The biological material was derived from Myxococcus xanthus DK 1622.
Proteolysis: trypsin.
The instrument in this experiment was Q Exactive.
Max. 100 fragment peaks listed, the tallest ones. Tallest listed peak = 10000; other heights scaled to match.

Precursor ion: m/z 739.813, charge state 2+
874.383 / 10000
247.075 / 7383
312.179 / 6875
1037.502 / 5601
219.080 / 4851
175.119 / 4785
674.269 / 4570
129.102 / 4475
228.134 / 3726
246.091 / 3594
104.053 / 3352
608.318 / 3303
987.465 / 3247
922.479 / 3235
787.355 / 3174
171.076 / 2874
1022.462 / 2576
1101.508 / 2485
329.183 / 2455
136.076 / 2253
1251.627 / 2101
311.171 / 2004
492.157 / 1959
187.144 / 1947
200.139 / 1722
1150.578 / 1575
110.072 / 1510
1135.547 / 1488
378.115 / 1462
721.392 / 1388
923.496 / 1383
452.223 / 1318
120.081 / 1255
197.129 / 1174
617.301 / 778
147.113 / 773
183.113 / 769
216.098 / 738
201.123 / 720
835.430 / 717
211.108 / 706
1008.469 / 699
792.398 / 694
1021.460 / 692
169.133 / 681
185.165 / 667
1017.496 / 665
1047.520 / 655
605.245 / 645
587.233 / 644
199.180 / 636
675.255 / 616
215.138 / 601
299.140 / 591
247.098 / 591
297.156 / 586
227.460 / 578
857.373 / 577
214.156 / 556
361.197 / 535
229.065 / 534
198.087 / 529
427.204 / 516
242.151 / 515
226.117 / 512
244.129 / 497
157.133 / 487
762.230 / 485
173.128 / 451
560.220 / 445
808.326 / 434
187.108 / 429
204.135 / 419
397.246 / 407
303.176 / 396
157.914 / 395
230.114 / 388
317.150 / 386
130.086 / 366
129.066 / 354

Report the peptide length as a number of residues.
Its length is 12 residues.

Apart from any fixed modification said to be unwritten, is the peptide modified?
Yes, specifically carbamidomethylation on C9.

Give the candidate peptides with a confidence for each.
DMMNLSLSC(cam)DHR (prob. 0.99)

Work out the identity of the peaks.
104.053  immonium M
110.072  immonium H
173.128  LS-28 internal
175.119  y1
183.113  LS-18 internal
200.139  NL-28 internal
201.123  LS internal
219.080  a2
228.134  NL internal
229.065  b2-18
246.091  MN internal
247.075  b2
312.179  y2
378.115  b3
427.204  y3
492.157  b4
587.233  y4
605.245  b5
674.269  y5
675.255  b6-17
787.355  y6
874.383  y7
987.465  y8
1101.508  y9

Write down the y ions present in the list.
y1, y2, y3, y4, y5, y6, y7, y8 and y9.

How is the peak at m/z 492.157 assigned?
It is b4 at m/z 492.157: the first 4 residues (DMMN), charge 1+.

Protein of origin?
Dihydrolipoamide acetyltransferase component of pyruvate dehydrogenase complex (MXAN_4217, Q1D4N1), residues 376 to 387.